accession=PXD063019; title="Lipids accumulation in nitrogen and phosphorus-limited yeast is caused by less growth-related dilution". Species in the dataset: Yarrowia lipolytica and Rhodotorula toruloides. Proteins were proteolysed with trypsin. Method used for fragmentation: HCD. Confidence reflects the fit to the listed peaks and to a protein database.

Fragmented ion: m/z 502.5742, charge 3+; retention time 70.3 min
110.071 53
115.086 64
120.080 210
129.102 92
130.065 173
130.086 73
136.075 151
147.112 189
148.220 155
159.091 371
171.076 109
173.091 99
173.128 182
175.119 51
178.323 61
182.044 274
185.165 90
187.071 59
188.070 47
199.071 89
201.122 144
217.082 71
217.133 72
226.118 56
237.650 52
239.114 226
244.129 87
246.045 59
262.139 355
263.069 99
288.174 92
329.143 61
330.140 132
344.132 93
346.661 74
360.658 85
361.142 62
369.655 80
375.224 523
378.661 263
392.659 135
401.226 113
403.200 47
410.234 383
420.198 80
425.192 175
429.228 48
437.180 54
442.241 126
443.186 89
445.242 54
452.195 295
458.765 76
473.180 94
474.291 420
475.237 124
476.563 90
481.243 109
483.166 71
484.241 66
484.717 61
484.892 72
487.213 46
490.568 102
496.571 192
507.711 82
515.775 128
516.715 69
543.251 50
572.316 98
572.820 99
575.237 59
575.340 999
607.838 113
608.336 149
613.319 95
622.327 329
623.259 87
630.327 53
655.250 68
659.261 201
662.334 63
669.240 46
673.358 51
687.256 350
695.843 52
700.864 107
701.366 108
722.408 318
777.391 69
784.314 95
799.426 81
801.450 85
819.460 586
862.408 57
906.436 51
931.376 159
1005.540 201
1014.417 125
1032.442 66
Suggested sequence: DM(ox)THWPFTVIDK
Confidence: very strong
Mods: oxidation on M2
Formula: C69H100N16O20S
Error: -0.8 ppm
Matched intensity: 62%
Bond coverage: 10 of 11
Residues whose order the peaks leave open: T3-H4
Annotated peaks: imm. H 110.07; imm. F 120.08; y1-H2O 129.10; y1-NH3 130.09; y1 147.11; imm. W 159.09; internal TV-CO 173.13; b2-CH4SO 199.07; internal TV 201.12; y4++ 237.65; internal TH 239.11; y2-H2O 244.13; y2 262.14; b2 263.07; y5++ 288.17; b5++ 344.13; y3 375.22; b6++ 392.66; y7-H2O++ 401.23; y7++ 410.23; internal THW 425.19; b4-CH4SO 437.18; internal PFTV 445.24; y4 474.29; precursor-CH4SO+++ 481.24; b4-H2O 483.17; precursor-H2O+++ 496.57; b8-H2O++ 507.71; b8++ 516.72; y5 575.34; y10-H2O++ 613.32; y10++ 622.33; b5-CH4SO 623.26; a5 659.26; b5-H2O 669.24; internal PFTVID 673.36; b5 687.26; y11++ 695.84; y6 722.41; b6 784.31; y7-H2O 801.45; y7 819.46; b7 931.38; y8 1005.54; b8-H2O 1014.42